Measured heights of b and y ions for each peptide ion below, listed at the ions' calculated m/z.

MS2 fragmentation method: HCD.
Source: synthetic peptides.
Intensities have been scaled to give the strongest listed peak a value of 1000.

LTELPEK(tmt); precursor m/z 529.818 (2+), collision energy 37
215.139 | 150 = b2; 344.182 | 150 = b3; 358.231 | 20 = y4(2+)
376.276 | 270 = y1; 505.318 | 120 = y2; 602.371 | 1000 = y3
715.455 | 70 = y4; 844.498 | 40 = y5

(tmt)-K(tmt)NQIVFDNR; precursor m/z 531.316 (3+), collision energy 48
175.119 | 360 = y1; 289.162 | 1000 = y2; 294.218 | 50 = b1(2+)
351.239 | 140 = b2(2+); 404.189 | 20 = y3; 415.268 | 430 = b3(2+)
471.810 | 100 = b4(2+); 521.345 | 30 = b5(2+); 551.257 | 30 = y4
587.428 | 10 = b1; 650.326 | 30 = y5; 701.471 | 20 = b2
763.410 | 10 = y6; 829.530 | 10 = b3

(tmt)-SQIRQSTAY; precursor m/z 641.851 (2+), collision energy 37
182.081 | 639 = y1; 253.118 | 349 = y2; 317.202 | 289 = b1
357.727 | 578 = b4(2+); 421.756 | 133 = b5(2+); 445.261 | 1000 = b2
465.272 | 289 = b6(2+); 515.796 | 650 = b7(2+); 551.314 | 783 = b8(2+)
558.345 | 928 = b3; 714.446 | 205 = b4; 725.358 | 253 = y6
838.442 | 361 = y7; 966.500 | 398 = y8; 1030.584 | 84 = b7
1101.621 | 84 = b8

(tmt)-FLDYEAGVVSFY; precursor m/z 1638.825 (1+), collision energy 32
377.239 | 160 = b1; 490.323 | 140 = b2; 605.350 | 730 = b3
768.413 | 240 = b4; 897.456 | 720 = b5; 968.493 | 460 = b6
1025.514 | 1000 = b7; 1124.583 | 830 = b8; 1223.651 | 460 = b9
1310.683 | 180 = b10; 1457.751 | 30 = b11

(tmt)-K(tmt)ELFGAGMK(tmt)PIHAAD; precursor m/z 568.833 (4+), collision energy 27
205.082 | 20 = y2; 276.119 | 50 = y3; 294.218 | 10 = b1(2+)
358.739 | 40 = b2(2+); 413.178 | 130 = y4; 415.281 | 30 = b3(2+)
488.815 | 30 = b4(2+); 517.326 | 30 = b5(2+); 550.672 | 1000 = b9(3+)
552.845 | 20 = b6(2+); 556.310 | 10 = y8(2+); 581.355 | 60 = b7(2+)
583.023 | 40 = b10(3+); 620.718 | 1000 = b11(3+); 623.315 | 80 = y6
646.875 | 10 = b8(2+); 648.850 | 10 = y11(2+); 666.404 | 280 = b12(3+)
690.083 | 10 = b13(3+); 722.384 | 10 = y12(2+)

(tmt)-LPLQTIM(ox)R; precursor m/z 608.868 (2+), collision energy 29
175.119 | 130 = y1; 343.254 | 1000 = b1; 437.744 | 40 = y7(2+)
536.286 | 10 = y4; 553.391 | 30 = b3; 664.345 | 20 = y5
681.450 | 70 = b4; 777.429 | 10 = y6; 782.497 | 80 = b5
874.482 | 660 = y7; 895.581 | 100 = b6; 1042.617 | 50 = b7

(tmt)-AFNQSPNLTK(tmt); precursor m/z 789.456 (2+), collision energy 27
301.207 | 480 = b1; 376.276 | 480 = y1; 401.255 | 20 = y5(2+)
448.276 | 320 = b2; 477.323 | 340 = y2; 562.319 | 270 = b3
590.407 | 110 = y3; 639.356 | 30 = y9(2+); 690.377 | 390 = b4
704.450 | 50 = y4; 777.409 | 730 = b5; 801.503 | 1000 = y5
888.535 | 400 = y6; 988.505 | 90 = b7; 1016.594 | 100 = y7
1101.589 | 110 = b8; 1130.637 | 180 = y8; 1202.637 | 140 = b9
1277.705 | 150 = y9

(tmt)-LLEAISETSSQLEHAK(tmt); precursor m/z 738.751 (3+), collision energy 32
292.690 | 545 = y3(2+); 343.254 | 377 = b1; 357.211 | 156 = y4(2+)
376.276 | 1000 = y1; 413.753 | 182 = y5(2+); 447.313 | 727 = y2
456.338 | 130 = b2; 564.814 | 78 = y8(2+); 584.372 | 532 = y3
585.381 | 273 = b3; 656.418 | 221 = b4; 713.414 | 506 = y4
723.375 | 78 = y11(2+); 769.502 | 364 = b5; 826.498 | 286 = y5
856.534 | 104 = b6; 879.957 | 104 = y14(2+); 884.470 | 195 = b14(2+)
919.989 | 234 = b15(2+); 936.499 | 182 = y15(2+); 985.577 | 195 = b7
1041.589 | 104 = y7; 1086.624 | 169 = b8; 1260.688 | 91 = b10
1630.874 | 143 = b13

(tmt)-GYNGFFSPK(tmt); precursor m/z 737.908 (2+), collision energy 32
287.192 | 190 = b1; 376.276 | 490 = y1; 450.255 | 210 = b2
473.328 | 1000 = y2; 560.361 | 340 = y3; 564.298 | 230 = b3
621.319 | 180 = b4; 707.429 | 270 = y4; 768.388 | 340 = b5
854.497 | 60 = y5; 911.519 | 160 = y6; 915.456 | 390 = b6
1002.488 | 490 = b7; 1025.562 | 130 = y7; 1188.625 | 70 = y8